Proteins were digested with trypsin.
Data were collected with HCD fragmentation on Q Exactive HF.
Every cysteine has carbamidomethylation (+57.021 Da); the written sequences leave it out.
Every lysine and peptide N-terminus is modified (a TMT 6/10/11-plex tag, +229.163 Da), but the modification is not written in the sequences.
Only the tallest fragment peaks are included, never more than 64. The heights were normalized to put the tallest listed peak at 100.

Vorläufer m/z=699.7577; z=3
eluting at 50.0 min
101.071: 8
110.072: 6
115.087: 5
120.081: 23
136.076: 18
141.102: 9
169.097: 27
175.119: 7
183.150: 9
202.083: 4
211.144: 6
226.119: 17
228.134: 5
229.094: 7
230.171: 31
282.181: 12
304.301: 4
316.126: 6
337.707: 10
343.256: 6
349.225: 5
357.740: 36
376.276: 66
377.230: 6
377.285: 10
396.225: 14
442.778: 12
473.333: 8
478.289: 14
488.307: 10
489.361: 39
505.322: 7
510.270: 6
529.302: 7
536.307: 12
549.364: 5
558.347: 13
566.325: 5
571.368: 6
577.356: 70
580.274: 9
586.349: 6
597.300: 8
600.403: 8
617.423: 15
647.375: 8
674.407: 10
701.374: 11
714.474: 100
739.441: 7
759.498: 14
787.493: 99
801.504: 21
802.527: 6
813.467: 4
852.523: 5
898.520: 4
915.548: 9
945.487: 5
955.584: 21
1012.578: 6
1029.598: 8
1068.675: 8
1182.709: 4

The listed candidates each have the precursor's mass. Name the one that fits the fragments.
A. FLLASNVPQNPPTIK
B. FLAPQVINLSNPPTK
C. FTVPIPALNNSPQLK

C, FTVPIPALNNSPQLK. Matched b and y ions: 2 for A, 1 for B and 15 for C.

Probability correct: 0.99
Annotated peaks:
y1 376.276
y2 489.361
y3 617.423
y4 714.474
y4++ 357.740
y5 801.504
y6 915.548
y7 1029.598
b2 478.289
b3 577.356
b4 674.407
b5 787.493
b7 955.584
b8 1068.675
b9 1182.709
y4-NH3++ 349.225
y6-NH3 898.520
y10-NH3++ 647.375
a3 549.364
a5 759.498
int(PA-CO) 141.102
int(PA) 169.097
int(PI-CO) 183.150
int(NS) 202.083
int(PI) 211.144
int(PQ) 226.119
int(LN) 228.134
int(NN) 229.094
int(IPA) 282.181
int(NNS) 316.126
int(PALN) 396.225
int(PALNN) 510.270
int(PALNNS) 597.300
Q immonium 101.071
F immonium 120.081
whole tag 230.171